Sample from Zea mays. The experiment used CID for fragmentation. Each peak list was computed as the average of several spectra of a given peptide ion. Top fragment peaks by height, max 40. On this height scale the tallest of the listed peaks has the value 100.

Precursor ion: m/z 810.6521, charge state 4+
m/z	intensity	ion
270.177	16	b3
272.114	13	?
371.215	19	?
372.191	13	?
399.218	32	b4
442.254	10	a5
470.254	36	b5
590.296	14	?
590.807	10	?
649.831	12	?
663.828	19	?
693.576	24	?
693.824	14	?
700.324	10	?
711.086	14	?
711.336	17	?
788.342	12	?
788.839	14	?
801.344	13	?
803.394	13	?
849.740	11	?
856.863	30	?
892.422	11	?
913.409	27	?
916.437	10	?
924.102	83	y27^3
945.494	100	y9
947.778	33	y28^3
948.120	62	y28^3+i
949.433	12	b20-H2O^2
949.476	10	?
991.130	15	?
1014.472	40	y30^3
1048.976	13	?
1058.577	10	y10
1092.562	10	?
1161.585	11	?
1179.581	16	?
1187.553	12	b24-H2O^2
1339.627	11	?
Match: VVAEAPAGTAGLSFHGGDMFEHIPSADALMLK (toss-up, 60%)